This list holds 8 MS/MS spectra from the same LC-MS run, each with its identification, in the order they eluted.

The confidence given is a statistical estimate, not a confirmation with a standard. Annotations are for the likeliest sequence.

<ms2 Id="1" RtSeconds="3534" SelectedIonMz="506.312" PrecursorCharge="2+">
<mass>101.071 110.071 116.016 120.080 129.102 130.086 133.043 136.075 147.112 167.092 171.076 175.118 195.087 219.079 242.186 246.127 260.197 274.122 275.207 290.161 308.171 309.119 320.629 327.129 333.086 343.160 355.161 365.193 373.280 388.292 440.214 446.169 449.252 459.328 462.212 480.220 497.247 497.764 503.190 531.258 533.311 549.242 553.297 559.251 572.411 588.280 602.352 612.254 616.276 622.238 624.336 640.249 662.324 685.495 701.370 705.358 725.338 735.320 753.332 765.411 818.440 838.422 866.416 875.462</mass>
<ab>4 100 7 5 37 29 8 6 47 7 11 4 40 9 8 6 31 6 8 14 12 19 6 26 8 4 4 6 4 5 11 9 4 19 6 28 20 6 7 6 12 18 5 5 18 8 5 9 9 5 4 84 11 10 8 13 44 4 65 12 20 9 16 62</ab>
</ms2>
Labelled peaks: 147.112 y1 | 275.207 y2 | 388.292 y3 | 459.328 y4 | 572.411 y5 | 685.495 y6 | 327.129 b3 | 440.214 b4 | 553.297 b5 | 624.336 b6 | 129.102 y1-H2O | 130.086 y1-NH3 | 309.119 b3-H2O | 171.076 a2 | 101.071 immonium Q
First choice: (-17.03)-QSQLLALKK (secure, 99%)
Modifications: cyclisation to pyroglutamate on the N-terminus
Protein's organism: Homo sapiens

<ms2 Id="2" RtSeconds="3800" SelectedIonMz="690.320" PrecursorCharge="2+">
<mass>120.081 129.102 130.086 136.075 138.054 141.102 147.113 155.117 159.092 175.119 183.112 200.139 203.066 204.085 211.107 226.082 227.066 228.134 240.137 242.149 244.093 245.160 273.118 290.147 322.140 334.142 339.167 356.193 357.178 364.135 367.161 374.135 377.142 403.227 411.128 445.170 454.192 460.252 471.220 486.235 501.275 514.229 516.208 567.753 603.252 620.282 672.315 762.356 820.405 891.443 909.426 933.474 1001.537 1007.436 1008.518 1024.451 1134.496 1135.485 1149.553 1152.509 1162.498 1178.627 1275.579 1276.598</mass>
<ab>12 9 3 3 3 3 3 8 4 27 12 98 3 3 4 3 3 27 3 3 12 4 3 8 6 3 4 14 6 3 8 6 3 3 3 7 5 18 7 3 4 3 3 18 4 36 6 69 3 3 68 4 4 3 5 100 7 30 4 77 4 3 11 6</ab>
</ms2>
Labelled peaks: 175.119 y1 | 290.147 y2 | 403.227 y3 | 460.252 y4 | 620.282 y5 | 762.356 y7 | 909.426 y8 | 1024.451 y9 | 1152.509 y10 | 228.134 b2 | 356.193 b3 | 471.220 b4 | 273.118 y2-NH3 | 603.252 y5-NH3 | 1134.496 y10-H2O | 1135.485 y10-NH3 | 567.753 y10-H2O^2 | 211.107 b2-NH3 | 339.167 b3-NH3 | 454.192 b4-NH3 | 200.139 a2 | 242.149 internal LQ | 244.093 internal QD | 334.142 internal DFA | 357.178 internal LQD | 120.081 immonium F
First choice: NLQDFAAC(+57.02)GIDR (secure, 99%)
Modifications: carbamidomethylation on C8
Protein's organism: Homo sapiens

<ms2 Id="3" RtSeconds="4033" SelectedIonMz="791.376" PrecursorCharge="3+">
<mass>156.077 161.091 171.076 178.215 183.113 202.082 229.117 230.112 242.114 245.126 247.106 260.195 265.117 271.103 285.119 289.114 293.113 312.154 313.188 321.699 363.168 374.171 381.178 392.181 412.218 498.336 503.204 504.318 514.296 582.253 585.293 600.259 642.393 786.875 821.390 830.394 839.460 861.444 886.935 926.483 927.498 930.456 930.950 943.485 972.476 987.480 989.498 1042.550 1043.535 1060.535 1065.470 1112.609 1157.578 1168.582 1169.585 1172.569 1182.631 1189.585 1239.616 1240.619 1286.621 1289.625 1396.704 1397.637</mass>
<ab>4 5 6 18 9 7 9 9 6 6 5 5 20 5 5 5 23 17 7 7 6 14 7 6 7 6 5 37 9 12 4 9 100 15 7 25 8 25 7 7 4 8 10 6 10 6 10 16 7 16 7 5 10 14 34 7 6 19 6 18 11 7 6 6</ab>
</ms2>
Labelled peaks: 642.393 y5 | 321.699 y5^2 | 1042.550 y9 | 1157.578 y10 | 1286.621 y11 | 786.875 y14^2 | 830.394 y15^2 | 886.935 y16^2 | 930.456 y17^2 | 987.480 y18^2 | 312.154 b3 | 600.259 b6 | 313.188 y5-NH3^2 | 821.390 y15-H2O^2 | 381.178 b4-H2O | 582.253 b6-H2O | 183.113 a2 | 271.103 internal SNS-H2O | 289.114 internal SNS | 930.950 y17^2+i
First choice: (-17.03)-QVTSNSLSGTQEDGLDDPRLEK (probable, 90%)
Modifications: cyclisation to pyroglutamate on the N-terminus
Protein's organism: Homo sapiens

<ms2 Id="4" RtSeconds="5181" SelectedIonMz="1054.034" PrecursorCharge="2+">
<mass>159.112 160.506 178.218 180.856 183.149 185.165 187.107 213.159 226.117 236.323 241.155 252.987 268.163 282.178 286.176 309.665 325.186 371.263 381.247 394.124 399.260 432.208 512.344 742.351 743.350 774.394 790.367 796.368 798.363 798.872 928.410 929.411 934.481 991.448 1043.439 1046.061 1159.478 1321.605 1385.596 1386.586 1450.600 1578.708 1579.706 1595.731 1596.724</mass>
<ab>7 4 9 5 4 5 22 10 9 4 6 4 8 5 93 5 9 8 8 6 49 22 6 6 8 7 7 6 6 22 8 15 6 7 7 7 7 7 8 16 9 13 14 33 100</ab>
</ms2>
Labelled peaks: 742.351 y6 | 928.410 y8 | 1043.439 y9 | 1385.596 y13 | 1595.731 y15 | 798.363 y15^2 | 187.107 b2 | 286.176 b3 | 399.260 b4 | 512.344 b5 | 1578.708 y15-NH3 | 268.163 b3-H2O | 381.247 b4-H2O | 159.112 a2 | 371.263 a4 | 185.165 internal VL-CO | 213.159 internal VL | 1579.706 y15-NH3+i
First choice: SVVLIPLGAVDDGEHSQNEK (probable, 90%)
Modifications: none
Protein's organism: Homo sapiens

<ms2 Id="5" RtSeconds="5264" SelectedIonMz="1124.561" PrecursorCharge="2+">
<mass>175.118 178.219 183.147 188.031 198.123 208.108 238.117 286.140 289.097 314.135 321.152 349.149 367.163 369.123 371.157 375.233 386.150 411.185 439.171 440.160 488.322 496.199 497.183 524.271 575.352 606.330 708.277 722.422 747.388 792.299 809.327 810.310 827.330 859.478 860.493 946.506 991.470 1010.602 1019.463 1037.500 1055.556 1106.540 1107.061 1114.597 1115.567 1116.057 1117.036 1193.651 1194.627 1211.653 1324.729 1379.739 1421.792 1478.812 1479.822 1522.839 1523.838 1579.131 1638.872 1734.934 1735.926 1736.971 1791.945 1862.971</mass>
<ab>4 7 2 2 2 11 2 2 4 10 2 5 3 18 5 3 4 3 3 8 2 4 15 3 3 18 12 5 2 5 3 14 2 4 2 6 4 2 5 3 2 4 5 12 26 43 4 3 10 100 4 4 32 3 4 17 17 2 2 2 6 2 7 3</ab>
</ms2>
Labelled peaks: 175.118 y1 | 375.233 y3 | 488.322 y4 | 575.352 y5 | 722.422 y6 | 859.478 y7 | 946.506 y8 | 1114.597 y10 | 1211.653 y11 | 606.330 y11^2 | 1324.729 y12 | 1421.792 y13 | 1522.839 y14 | 1734.934 y16 | 1791.945 y17 | 1862.971 y18 | 386.150 b3 | 827.330 b8 | 1037.500 b20^2 | 1193.651 y11-H2O | 1194.627 y11-NH3 | 208.108 b2-H2O | 369.123 b3-NH3 | 439.171 b4-H2O | 440.160 b4-NH3 | 496.199 b5-H2O | 497.183 b5-NH3 | 708.277 b7-H2O | 809.327 b8-H2O | 810.310 b8-NH3 | 1019.463 b10-H2O | 198.123 a2 | 1115.567 parent-H2O^2 | 1116.057 parent-NH3^2 | 289.097 internal C(+57.02)AG | 314.135 internal PDT | 371.157 internal GPDT | 411.185 internal PDTP | 524.271 internal PDTPI | 1523.838 y14+i
First choice: QPC(+57.02)AGPDTPIPPASHFSLSLR (secure, 99%)
Modifications: carbamidomethylation on C3
Protein's organism: Homo sapiens

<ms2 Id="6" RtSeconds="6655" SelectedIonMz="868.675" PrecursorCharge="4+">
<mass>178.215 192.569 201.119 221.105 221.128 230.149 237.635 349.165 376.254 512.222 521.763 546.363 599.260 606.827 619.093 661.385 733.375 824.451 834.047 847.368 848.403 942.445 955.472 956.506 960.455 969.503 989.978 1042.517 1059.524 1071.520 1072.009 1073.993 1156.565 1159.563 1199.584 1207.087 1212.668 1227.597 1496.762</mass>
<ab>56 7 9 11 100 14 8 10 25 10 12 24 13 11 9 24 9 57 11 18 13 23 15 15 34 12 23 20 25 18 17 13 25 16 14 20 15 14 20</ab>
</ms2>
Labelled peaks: 376.254 y3 | 546.363 y5 | 661.385 y6 | 824.451 y7 | 1042.517 y9 | 521.763 y9^2 | 1156.565 y10 | 1227.597 y11 | 1496.762 y14 | 989.978 y18^2 | 1071.520 y19^2 | 1207.087 y22^2 | 847.368 b7 | 960.455 b8 | 1059.524 b9 | 942.445 b8-H2O | 1199.584 b11-H2O | 221.128 a2 | 230.149 internal TK | 512.222 internal PNHY
First choice: TFPNHYSIVTGLYEESHGIVANSMYDAVTKK (probable, 90%)
Modifications: none
Protein's organism: Homo sapiens

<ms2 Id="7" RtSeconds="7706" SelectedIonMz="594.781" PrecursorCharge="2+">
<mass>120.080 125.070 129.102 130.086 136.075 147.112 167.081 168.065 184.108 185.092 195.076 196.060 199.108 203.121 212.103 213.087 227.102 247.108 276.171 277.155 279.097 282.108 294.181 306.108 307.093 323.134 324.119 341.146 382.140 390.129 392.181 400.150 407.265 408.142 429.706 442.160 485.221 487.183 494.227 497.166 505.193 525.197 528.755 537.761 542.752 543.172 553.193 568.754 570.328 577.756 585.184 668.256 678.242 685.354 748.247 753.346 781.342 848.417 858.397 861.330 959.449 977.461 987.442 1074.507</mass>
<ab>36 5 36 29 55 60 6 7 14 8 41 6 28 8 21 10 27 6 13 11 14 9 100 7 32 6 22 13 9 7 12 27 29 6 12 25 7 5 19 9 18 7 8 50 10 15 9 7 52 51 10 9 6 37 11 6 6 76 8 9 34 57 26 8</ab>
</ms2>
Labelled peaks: 147.112 y1 | 294.181 y2 | 407.265 y3 | 570.328 y4 | 685.354 y5 | 848.417 y6 | 977.461 y7 | 1074.507 y8 | 537.761 y8^2 | 212.103 b2 | 341.146 b3 | 129.102 y1-H2O | 130.086 y1-NH3 | 276.171 y2-H2O | 277.155 y2-NH3 | 959.449 y7-H2O | 528.755 y8-H2O^2 | 195.076 b2-NH3 | 323.134 b3-H2O | 324.119 b3-NH3 | 487.183 b4-NH3 | 184.108 a2 | 199.108 internal PE-CO | 227.102 internal PE | 279.097 internal YD | 390.129 internal EYD-H2O | 392.181 internal DYL | 408.142 internal EYD | 442.160 internal YDY | 505.193 internal PEYD | 668.256 internal PEYDY | 781.342 internal PEYDYL | 120.080 immonium F | 136.075 immonium Y
First choice: NPEYDYLFK (secure, 99%)
Modifications: none

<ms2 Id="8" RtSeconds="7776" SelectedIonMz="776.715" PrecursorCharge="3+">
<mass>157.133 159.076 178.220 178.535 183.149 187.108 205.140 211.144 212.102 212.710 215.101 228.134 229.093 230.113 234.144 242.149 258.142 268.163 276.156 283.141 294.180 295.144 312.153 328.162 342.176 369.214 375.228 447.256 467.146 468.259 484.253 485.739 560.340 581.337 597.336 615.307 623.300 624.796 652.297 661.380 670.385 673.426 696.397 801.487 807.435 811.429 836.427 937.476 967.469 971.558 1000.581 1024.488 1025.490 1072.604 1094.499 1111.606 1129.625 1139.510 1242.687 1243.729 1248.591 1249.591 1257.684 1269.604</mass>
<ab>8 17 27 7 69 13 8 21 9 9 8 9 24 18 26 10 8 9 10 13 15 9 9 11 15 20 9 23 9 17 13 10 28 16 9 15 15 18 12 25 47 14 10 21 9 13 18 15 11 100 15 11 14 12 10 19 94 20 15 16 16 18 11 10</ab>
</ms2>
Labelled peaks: 283.141 y5^2 | 652.297 y6 | 1094.499 y11 | 1248.591 y13 | 624.796 y13^2 | 211.144 b2 | 581.337 b5 | 807.435 b7 | 967.469 b8 | 183.149 a2 | 1249.591 y13+i
First choice: IPWLAPEC(+57.02)LPGGANSLSTAMDK (probable, 90%)
Modifications: carbamidomethylation on C8
Protein's organism: Homo sapiens
Likely co-fragmented peptide: DVPLGTPLC(+57.02)IIVEK/2 at m/z 777.43, with 215.101 b2 | 276.156 y2 | 312.153 b3 | 971.558 y8 | 1072.604 y9 | 1129.625 y10

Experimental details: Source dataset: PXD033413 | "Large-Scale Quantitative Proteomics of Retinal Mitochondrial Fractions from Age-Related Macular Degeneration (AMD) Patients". Sample: Homo sapiens. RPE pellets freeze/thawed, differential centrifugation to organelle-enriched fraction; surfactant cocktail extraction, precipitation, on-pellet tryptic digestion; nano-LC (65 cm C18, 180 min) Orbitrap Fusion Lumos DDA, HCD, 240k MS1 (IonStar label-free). Experimental condition: material: retinal pigment epithelium, organelle-enriched fraction; clinical group: early AMD (Minnesota Grading System stage 2). Proteins were digested with trypsin. Note that the instrument was Orbitrap Fusion Lumos.